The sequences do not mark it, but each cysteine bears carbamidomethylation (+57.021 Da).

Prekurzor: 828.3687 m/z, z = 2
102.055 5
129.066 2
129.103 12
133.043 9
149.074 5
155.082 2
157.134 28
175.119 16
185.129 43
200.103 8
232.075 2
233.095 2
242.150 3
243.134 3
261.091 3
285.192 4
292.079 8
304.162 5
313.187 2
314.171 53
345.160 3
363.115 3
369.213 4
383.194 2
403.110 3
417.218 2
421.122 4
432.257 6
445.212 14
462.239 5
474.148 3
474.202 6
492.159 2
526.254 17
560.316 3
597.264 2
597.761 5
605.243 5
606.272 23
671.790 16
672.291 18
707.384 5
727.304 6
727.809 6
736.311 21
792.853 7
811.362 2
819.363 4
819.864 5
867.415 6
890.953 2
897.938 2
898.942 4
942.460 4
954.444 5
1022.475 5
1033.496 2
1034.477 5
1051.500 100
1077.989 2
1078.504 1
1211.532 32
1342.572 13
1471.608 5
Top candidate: ALEMCPSCFQKER (0.99)
From protein: Tetratricopeptide repeat protein 1 (TTC1, Q99614)
Residues: 142-154
Species: Homo sapiens
Neutral mass: 1654.723 Da
Order not fixed by the main ion series: none
Explained peaks: y1 = 175.12; y2 = 304.16; y3 = 432.26; y4 = 560.32; y5 = 707.38; y6 = 867.42; y7 = 954.44; y8 = 1051.50; y8 2+ = 526.25; y9 = 1211.53; y9 2+ = 606.27; y10 = 1342.57; y10 2+ = 671.79; y11 = 1471.61; y11 2+ = 736.31; y12 2+ = 792.85; b2 = 185.13; b3 = 314.17; b4 = 445.21; b5 = 605.24; y8-H2O = 1033.50; y8-NH3 = 1034.48; y9-H2O 2+ = 597.26; y9-NH3 2+ = 597.76; y11-H2O 2+ = 727.30; a2 = 157.13; a4 = 417.22; precursor-H2O 2+ = 819.36; precursor-NH3 2+ = 819.86; internal-EM-CO = 233.10; internal-LE = 243.13; internal-EM = 261.09; internal-MC = 292.08; internal-EMC-H2O = 403.11; internal-EMC = 421.12; immonium E = 102.06; immonium C(cam) = 133.04; y10 2+ M+1 = 672.29; y11-H2O 2+ M+1 = 727.81

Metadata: The sample material stems from Homo sapiens. Conditions of this sample: strain: K562; material: cytoplasmic fraction; extract: total protein; method: nanoLC-MS/MS Q Exactive Plus, data-dependent. The digest was prepared with trypsin. Frag. method: HCD.